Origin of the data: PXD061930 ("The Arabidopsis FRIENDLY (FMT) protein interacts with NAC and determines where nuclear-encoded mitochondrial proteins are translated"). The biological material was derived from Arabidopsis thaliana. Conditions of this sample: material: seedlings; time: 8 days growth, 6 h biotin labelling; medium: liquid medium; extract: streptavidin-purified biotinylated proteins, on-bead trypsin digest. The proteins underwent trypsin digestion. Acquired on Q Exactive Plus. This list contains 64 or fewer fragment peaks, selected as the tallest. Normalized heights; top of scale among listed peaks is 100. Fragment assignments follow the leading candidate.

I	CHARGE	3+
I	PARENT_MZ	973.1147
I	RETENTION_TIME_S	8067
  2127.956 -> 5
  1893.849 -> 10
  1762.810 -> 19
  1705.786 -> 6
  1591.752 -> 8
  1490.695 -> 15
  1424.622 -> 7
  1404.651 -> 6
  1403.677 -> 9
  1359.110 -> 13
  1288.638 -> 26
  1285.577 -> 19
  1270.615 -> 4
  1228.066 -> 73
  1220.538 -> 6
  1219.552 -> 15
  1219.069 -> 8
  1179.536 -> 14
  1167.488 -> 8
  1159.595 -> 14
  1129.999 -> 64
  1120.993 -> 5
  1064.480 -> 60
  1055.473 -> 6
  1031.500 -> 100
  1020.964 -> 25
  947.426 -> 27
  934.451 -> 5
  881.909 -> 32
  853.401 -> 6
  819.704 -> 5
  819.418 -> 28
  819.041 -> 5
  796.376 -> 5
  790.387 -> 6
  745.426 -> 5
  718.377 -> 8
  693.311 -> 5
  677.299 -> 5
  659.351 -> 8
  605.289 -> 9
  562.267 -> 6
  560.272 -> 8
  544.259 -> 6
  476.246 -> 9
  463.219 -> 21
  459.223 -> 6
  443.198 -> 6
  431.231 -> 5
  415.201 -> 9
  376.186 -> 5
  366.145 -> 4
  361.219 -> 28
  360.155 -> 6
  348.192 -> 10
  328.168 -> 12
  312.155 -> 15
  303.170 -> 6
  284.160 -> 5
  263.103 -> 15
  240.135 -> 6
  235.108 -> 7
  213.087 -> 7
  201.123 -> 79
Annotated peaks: 361.22 is y3; 476.25 is y4; 605.29 is y5; 718.38 is y6; 819.42 is y7; 934.45 is y8; 1031.50 is y9; 1159.60 is y10; 1288.64 is y11; 1403.68 is y12; 1490.70 is y13; 1591.75 is y14; 796.38 is y14^2; 1705.79 is y15; 853.40 is y15^2; 1762.81 is y16; 881.91 is y16^2; 1893.85 is y17; 947.43 is y17^2; 1020.96 is y18^2; 2127.96 is y19; 1064.48 is y19^2; 1130.00 is y20^2; 1179.54 is y21^2; 1228.07 is y22^2; 1285.58 is y23^2; 1359.11 is y24^2; 201.12 is b2; 348.19 is b3; 463.22 is b4; 560.27 is b5; 790.39 is b7; 459.22 is y4-NH3; 1055.47 is y19-H2O^2; 1120.99 is y20-H2O^2; 1219.55 is y22-NH3^2; 213.09 is internal-DP; 235.11 is internal-SF; 263.10 is internal-FD; 312.16 is internal-DPV; 328.17 is internal-PVM; 360.16 is internal-FDP; 366.15 is internal-MSF; 376.19 is internal-LFD; 415.20 is internal-PVMS; 443.20 is internal-DPVM; 562.27 is internal-PVMSF; 693.31 is internal-PVMSFM
Best match: SLFDPVMSFMGNTSDEKPDTLEDSVR [99%]
Molecular formula: C124H193N31O46S2
Monoisotopic mass: 2916.3157 Da
Error: +2.2 ppm
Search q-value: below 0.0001
Neutral mass: 2916.322 Da